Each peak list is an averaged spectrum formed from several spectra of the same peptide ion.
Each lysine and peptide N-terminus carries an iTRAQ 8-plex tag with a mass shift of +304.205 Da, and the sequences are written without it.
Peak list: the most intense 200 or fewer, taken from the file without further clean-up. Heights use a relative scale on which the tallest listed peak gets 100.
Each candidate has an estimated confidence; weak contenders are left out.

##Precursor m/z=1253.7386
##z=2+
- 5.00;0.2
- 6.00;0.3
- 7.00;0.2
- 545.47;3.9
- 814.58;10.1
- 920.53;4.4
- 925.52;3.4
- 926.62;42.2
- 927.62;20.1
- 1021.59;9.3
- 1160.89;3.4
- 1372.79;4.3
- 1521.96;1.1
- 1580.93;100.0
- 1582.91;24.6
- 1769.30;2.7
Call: AQPVLLPHVLLTFVEQLER
Certainty: 90%
Explained intensity: 82%
Protein match: Argininosuccinate lyase, chloroplastic (At5g10920, Q9LEU8)
Location: 216-234
Assigned peaks:
| m/z | ion |
|---|---|
| 1580.93 | y13 |
| 926.62 | b6 |
| 927.62 | b6 isotope |
| 1021.59 | y8 |
| 920.53 | y7 |
| 1372.79 | b10 |
| 545.47 | y4 |
| 1160.89 | b8 |

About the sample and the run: Sample species: Arabidopsis thaliana. Frag. method: CID. MS2 resolution: low (0.5 m/z tolerance).